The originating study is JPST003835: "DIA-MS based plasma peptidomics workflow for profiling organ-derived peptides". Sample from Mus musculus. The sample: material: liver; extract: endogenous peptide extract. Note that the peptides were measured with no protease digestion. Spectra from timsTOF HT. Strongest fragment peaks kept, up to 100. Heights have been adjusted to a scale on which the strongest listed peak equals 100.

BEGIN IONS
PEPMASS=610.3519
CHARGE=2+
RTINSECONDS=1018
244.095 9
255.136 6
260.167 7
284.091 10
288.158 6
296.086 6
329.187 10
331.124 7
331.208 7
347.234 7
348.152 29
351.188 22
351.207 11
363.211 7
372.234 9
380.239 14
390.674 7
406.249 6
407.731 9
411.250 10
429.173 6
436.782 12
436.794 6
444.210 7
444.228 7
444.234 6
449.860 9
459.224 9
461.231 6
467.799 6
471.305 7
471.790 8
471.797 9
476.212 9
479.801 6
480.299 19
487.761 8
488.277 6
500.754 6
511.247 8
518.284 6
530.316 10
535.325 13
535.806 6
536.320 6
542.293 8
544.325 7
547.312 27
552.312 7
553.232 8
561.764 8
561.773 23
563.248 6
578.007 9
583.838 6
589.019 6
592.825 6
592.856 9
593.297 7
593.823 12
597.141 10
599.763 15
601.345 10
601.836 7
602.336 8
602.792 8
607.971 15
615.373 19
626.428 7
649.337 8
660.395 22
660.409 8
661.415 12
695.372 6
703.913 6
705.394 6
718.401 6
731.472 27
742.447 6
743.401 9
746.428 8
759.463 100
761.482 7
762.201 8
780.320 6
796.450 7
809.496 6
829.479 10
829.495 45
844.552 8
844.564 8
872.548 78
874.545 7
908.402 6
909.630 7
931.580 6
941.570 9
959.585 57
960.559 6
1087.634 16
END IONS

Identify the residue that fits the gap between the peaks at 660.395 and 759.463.
It works out to 99.068, which fits valine (V) (residue mass 99.068).

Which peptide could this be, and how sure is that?
GHRPVLVLSQN (very strong, 99%)

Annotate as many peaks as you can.
y3	348.152
y4	461.231
b3	351.188
b5	547.312
b6	660.395
b7	759.463
b7++	380.239
b8	872.548
b8++	436.782
b9	959.585
b9++	480.299
b10	1087.634
b10++	544.325
y2-NH3	244.095
y3-NH3	331.124
y4-NH3	444.210
y5-H2O	542.293
b7-NH3	742.447
b9-H2O	941.570
b10-H2O++	535.325
b10-NH3++	535.806
a7	731.472
a8	844.552
a9	931.580
precursor-H2O++	601.345
precursor-NH3++	601.836
precursor-NH3++ isotope	602.336

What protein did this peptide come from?
T-complex protein 1 subunit gamma (Cct3, P80318), residues 3 to 13; number of other genes with the same peptide: 1.

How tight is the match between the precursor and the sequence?
Calculated m/z 610.3489 implies an error of +4.9 ppm.

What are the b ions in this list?
b3, b5, b6, b7, b8, b9 and b10.

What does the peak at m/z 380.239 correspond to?
The peak at m/z 380.239 comes from b7++, that is, the first 7 residues (GHRPVLV), charge 2+.